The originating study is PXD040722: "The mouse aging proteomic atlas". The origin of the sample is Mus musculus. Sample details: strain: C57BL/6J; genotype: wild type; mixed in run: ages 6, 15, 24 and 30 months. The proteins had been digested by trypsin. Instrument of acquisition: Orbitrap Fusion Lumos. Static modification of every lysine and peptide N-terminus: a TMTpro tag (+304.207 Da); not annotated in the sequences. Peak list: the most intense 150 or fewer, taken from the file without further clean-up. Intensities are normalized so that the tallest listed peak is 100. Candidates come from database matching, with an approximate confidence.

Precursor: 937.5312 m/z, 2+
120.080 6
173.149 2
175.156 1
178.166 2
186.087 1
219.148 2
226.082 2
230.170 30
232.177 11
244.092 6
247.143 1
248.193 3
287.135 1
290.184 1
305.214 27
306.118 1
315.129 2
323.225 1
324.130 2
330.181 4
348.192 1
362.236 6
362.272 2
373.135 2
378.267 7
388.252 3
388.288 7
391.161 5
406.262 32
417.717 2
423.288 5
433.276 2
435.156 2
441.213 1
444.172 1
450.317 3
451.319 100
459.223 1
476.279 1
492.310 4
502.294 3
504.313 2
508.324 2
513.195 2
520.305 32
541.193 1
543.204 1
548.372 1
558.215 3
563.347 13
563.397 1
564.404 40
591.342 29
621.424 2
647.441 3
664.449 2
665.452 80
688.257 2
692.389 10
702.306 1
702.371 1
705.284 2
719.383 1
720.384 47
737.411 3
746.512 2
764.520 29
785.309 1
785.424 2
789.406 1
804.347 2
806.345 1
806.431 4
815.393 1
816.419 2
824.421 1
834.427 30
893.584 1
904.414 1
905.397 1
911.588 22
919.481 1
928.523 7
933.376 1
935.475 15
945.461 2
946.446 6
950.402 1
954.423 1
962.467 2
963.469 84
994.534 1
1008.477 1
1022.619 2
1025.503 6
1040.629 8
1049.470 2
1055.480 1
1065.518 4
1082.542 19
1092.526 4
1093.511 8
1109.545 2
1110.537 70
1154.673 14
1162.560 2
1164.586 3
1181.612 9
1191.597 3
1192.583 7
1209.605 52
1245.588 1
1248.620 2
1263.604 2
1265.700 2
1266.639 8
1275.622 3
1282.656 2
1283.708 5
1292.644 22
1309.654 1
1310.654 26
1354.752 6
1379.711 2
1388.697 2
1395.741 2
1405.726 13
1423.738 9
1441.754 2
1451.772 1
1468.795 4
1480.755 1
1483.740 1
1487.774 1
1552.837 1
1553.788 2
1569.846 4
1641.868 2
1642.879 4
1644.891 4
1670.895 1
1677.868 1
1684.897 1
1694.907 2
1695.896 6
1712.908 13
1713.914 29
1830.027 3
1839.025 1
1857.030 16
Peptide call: TNAENEFVTIK
Confidence: secure
Calculated monoisotopic mass: 1873.0442 Da
Observed mass: 1873.048 Da
Stretches of unproven order: none
Identified fragments: 120.080 [F immonium], 186.087 [internal NA], 219.148 [internal FV-CO], 226.082 [internal EN-H2O], 244.092 [internal EN], 247.143 [internal FV], 305.214 [whole tag], 315.129 [internal NAE], 330.181 [internal FVT-H2O], 348.192 [internal FVT], 373.135 [internal ENE], 378.267 [a1], 391.161 [internal NEF], 406.262 [b1], 444.172 [internal AENE], 451.319 [y1], 492.310 [a2], 502.294 [b2-H2O], 520.305 [b2], 563.347 [a3], 564.404 [y2], 591.342 [b3], 647.441 [y3-H2O], 665.452 [y3], 692.389 [a4], 702.371 [b4-H2O], 720.384 [b4], 746.512 [y4-H2O], 764.520 [y4], 806.431 [a5], 816.419 [b5-H2O], 834.427 [b5], 893.584 [y5-H2O], 911.588 [y5], 928.523 [parent-H2O++], 935.475 [a6], 945.461 [b6-H2O], 946.446 [b6-NH3], 963.469 [b6], 1022.619 [y6-H2O], 1040.629 [y6], 1082.542 [a7], 1092.526 [b7-H2O], 1093.511 [b7-NH3], 1110.537 [b7], 1154.673 [y7], 1181.612 [a8], 1191.597 [b8-H2O], 1192.583 [b8-NH3], 1209.605 [b8], 1265.700 [y8-H2O], 1282.656 [a9], 1283.708 [y8], 1292.644 [b9-H2O], 1310.654 [b9], 1354.752 [y9], 1395.741 [a10], 1405.726 [b10-H2O], 1423.738 [b10], 1451.772 [y10-NH3], 1468.795 [y10]